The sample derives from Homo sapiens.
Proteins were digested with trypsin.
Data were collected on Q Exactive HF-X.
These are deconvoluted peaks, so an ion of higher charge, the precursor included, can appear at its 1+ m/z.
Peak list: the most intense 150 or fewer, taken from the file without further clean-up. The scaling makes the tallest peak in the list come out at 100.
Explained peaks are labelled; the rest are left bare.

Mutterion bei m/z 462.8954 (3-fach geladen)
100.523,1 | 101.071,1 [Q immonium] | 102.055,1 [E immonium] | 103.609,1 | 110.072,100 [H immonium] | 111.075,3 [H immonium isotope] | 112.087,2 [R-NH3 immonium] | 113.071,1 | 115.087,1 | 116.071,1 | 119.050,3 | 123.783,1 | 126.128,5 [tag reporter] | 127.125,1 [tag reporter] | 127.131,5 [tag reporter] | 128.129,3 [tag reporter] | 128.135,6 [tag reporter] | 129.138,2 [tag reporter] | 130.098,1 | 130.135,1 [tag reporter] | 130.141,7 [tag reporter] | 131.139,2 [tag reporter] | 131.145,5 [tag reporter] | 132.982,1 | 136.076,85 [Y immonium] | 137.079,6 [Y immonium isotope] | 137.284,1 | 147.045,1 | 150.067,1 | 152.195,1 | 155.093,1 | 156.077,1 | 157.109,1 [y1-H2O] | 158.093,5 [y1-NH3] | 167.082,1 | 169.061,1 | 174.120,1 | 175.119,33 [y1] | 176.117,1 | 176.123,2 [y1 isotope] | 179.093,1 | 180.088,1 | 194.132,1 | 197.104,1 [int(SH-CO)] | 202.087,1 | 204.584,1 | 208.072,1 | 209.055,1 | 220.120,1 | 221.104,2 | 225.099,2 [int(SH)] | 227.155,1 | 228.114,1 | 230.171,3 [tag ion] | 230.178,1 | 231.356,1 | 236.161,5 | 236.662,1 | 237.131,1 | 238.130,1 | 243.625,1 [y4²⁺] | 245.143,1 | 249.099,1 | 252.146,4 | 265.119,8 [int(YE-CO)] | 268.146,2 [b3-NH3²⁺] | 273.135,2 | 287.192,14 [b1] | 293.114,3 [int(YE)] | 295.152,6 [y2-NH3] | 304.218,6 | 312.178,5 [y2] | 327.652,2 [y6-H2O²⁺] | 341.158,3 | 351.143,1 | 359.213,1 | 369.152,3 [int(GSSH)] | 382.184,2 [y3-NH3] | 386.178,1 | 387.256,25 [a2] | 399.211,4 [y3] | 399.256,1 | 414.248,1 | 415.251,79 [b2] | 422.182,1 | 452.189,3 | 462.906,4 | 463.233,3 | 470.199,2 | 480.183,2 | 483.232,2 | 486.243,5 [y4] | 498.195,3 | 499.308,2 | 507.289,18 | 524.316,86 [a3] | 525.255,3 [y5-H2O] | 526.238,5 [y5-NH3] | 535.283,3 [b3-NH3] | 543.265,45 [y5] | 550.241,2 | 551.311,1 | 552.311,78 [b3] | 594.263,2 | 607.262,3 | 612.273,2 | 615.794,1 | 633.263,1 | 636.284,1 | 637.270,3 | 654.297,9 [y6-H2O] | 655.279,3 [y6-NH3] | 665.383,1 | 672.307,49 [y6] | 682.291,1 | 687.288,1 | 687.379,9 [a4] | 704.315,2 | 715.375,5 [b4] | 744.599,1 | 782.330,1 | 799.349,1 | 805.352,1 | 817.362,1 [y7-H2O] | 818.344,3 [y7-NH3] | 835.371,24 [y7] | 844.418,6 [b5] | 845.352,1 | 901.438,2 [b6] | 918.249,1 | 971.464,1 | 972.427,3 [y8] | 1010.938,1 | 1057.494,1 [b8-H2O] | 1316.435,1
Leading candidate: (tmt)-GQHYEGSSHR, 99%
Modifications: a TMT 6/10/11-plex tag on the N-terminus; Molecular formula: C55[13C]4H88N19[15N]O19; Theoretical neutral mass: 1385.6639 Da; Error: +0.3 ppm; Matched intensity: 87%; Bond coverage: 9 of 9; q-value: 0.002; Organism: Homo sapiens; Observed mass: 1385.664 Da